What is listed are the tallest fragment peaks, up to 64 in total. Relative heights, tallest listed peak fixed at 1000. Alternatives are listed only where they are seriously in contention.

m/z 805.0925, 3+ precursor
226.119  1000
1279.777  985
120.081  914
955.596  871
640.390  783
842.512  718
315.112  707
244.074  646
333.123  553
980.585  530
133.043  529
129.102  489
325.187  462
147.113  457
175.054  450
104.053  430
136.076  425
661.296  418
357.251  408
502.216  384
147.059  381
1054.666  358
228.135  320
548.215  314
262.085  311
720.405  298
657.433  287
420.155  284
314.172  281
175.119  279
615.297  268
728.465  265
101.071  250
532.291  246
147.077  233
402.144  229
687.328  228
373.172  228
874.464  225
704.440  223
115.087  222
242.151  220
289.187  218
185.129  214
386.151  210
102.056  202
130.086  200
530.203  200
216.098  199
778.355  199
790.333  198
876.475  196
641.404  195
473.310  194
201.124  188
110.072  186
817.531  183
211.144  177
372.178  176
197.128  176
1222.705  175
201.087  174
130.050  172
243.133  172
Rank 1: (+43.01)-MSASQLEALC(+57.02)PQVINAALALAAK
Probability correct: 99%
Close rivals: nothing close
Mods: carbamylation on the N-terminus and carbamidomethylation on C10; Calculated mass: 2412.2505 Da; Precursor error: +2.1 ppm; Cleavages seen: 17 of 22; From protein: Catenin alpha-1 (CTNNA1, P35221); Taxon: Homo sapiens; Residues the ladder does not order: A8-L9, P11-Q12, A17-L18, A19-L20
Identified fragments: Imm-Q (101.071) | Imm-E (102.056) | Imm-M (104.053) | y1-H2O (129.102) | y1-NH3 (130.086) | Imm-C(cam) (133.043) | a1 (147.059) | y1 (147.113) | b1 (175.054) | int. AL (185.129) | int. EA (201.087) | y2-NH3 (201.124) | int. SQ (216.098) | int. PQ (226.119) | int. QV (228.135) | int. QL (242.151) | int. LE (243.133) | b2-H2O (244.074) | b2 (262.085) | y3 (289.187) | int. LEA (314.172) | b3-H2O (315.112) | int. PQV (325.187) | b3 (333.123) | int. C(+57.02)PQ (386.151) | b4-H2O (402.144) | b4 (420.155) | y5 (473.310) | b5-H2O (530.203) | b5 (548.215) | y13++ (640.390) | y7 (657.433) | b6 (661.296) | y14++ (720.405) | y8 (728.465) | b7 (790.333) | y9 (842.512) | y10 (955.596) | y11 (1054.666) | y13 (1279.777)

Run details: The specimen is from Homo sapiens. Sample details: material: cell line; strain: SNU119. Digest: trypsin. How were the ions fragmented? By HCD.